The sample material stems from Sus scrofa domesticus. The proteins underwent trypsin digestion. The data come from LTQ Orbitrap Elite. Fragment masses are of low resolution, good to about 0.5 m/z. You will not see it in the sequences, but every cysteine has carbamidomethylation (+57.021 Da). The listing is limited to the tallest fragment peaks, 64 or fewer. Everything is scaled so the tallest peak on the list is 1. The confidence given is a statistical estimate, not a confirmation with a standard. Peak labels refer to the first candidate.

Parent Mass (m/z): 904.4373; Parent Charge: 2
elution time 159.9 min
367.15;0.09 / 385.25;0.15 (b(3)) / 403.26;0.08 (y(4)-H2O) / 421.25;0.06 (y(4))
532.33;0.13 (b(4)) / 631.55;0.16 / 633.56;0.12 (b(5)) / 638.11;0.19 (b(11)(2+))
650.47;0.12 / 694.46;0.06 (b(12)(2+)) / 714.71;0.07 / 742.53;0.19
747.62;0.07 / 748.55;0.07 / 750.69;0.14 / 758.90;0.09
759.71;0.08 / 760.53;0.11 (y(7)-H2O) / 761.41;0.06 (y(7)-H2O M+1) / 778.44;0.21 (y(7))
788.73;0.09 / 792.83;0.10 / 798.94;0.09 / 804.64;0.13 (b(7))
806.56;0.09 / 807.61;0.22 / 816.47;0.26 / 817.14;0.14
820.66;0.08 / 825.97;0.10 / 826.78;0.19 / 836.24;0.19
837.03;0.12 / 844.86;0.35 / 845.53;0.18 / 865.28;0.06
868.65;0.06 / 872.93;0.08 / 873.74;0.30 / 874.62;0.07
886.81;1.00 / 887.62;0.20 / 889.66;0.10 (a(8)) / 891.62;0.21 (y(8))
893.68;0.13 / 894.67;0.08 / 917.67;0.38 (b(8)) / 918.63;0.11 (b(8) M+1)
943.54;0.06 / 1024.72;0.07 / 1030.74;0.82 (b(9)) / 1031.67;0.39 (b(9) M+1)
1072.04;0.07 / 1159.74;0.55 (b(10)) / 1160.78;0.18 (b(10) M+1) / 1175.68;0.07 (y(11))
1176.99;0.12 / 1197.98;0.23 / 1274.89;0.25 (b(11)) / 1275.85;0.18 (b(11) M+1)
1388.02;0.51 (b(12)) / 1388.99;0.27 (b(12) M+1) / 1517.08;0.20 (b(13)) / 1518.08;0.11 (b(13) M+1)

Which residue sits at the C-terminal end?
T = threonine.

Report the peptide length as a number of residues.
Number of residues: 16.

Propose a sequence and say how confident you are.
1. RLDFTGNLIEDIEDGT (0.99)

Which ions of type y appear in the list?
y4, y7, y8 and y11.